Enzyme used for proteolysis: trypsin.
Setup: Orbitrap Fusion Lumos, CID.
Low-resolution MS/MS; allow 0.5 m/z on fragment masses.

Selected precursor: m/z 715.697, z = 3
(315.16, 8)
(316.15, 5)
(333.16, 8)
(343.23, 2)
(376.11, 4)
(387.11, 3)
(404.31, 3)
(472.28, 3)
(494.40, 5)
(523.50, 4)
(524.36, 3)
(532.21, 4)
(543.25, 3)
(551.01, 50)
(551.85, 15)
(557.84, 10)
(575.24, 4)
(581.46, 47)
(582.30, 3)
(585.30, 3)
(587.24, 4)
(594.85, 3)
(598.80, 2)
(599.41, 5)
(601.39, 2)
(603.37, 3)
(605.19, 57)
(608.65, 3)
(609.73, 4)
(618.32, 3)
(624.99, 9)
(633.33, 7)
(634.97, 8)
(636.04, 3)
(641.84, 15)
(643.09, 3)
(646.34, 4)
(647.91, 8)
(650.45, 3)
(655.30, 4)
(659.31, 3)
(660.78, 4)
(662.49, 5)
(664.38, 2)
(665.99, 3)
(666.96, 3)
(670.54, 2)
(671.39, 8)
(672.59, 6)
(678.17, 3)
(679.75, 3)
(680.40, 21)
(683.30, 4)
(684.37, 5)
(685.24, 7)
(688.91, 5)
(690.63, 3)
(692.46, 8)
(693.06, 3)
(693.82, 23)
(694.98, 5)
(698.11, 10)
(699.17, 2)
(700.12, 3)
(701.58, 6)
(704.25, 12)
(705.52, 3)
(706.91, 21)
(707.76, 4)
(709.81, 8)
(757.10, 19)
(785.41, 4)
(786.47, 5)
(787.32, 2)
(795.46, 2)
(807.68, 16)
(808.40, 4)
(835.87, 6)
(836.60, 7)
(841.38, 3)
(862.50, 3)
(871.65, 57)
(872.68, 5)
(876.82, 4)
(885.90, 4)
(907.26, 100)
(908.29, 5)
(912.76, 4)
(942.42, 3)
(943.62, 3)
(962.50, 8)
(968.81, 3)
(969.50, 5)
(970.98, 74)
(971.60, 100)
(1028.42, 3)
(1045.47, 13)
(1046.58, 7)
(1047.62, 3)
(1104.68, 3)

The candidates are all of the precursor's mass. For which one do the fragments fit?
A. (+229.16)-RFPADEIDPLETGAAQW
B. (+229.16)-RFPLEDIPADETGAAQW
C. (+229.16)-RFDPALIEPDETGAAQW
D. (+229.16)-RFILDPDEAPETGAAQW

Best fit: B
The b and y ions that match come to 15 for A, 18 for B, 13 for C and 14 for D.

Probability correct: 0.99
Peak annotations:
  315.16 y2-18
  333.16 y2
  404.31 y3
  532.21 y5
  551.01 b7(2+)
  633.33 y6
  634.97 b9(2+)
  709.81 precursor-18(3+)
  757.10 b11(2+)
  807.68 b12(2+)
  871.65 b14(2+)
  907.26 b15(2+)
  970.98 b16(2+)
  1045.47 y10
  1046.58 y10 M+1